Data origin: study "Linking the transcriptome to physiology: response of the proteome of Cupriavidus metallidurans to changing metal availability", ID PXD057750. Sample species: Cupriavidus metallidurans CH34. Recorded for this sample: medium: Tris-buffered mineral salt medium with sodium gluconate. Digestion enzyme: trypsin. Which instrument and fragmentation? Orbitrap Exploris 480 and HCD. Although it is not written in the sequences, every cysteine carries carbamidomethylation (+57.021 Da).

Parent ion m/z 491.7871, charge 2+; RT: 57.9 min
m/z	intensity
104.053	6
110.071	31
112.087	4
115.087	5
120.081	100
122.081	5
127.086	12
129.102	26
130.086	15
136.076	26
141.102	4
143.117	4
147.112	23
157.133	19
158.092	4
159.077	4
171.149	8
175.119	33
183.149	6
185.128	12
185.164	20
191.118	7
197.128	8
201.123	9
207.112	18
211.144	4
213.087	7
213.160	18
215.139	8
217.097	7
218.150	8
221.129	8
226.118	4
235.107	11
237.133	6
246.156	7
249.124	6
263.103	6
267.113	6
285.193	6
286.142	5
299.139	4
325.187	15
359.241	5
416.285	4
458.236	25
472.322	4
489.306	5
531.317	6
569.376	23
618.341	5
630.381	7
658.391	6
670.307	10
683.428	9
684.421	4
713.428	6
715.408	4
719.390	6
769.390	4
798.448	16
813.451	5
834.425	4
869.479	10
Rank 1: LADNPLLAR - high, 99%
PTMs: none
Precursor error: -1.1 ppm
Source protein: Phosphoenolpyruvate carboxylase (ppc, Q1LJQ3)
Taxon: Cupriavidus metallidurans
Ions assigned:
mz,ion
175.119,y1
246.156,y2
359.241,y3
472.322,y4
569.376,y5
285.193,y5 2+
683.428,y6
798.448,y7
869.479,y8
185.128,b2
158.092,y1-NH3
157.133,a2
325.187,internal NPL
112.087,imm. R-NH3